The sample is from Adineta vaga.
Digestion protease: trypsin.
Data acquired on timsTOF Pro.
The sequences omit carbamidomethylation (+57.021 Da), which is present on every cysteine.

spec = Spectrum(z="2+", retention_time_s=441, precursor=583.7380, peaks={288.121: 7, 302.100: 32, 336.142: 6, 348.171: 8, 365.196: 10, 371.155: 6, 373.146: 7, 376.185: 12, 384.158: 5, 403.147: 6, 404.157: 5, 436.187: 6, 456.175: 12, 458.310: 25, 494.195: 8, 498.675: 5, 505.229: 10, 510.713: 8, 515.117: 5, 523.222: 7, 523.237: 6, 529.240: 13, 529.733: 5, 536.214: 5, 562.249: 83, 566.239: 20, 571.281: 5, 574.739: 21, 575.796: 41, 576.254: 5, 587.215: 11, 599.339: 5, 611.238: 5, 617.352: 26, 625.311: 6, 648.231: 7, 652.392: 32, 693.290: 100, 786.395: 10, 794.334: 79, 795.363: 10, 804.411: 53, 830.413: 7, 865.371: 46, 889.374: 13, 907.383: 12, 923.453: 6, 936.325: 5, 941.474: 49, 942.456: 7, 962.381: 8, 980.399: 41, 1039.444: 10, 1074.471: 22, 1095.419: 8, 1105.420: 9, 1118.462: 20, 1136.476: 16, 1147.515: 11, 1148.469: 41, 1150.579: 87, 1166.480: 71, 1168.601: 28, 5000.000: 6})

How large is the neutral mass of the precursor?
(m/z − 1.00728) × 2 = 1165.461 Da.

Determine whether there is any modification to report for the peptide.
None.

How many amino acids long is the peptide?
12 residues in total.

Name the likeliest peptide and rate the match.
* ADDATMGEGGDK, probability 99%

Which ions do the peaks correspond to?
m/z 288.121: int(DAT)
m/z 302.100: b3
m/z 376.185: y4
m/z 403.147: int(DDAT)
m/z 456.175: b5-H2O
m/z 505.229: y5
m/z 562.249: y6
m/z 574.739: precursor-H2O 2+
m/z 587.215: b6-H2O
m/z 693.290: y7
m/z 794.334: y8
m/z 865.371: y9
m/z 962.381: y10-H2O
m/z 980.399: y10
m/z 1095.419: y11

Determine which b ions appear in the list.
b3.

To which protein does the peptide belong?
Uncharacterized protein (EDS130_LOCUS163, A0A813MK01, Adineta ricciae), residues 220 to 231; it is shared, with other genes numbering 5.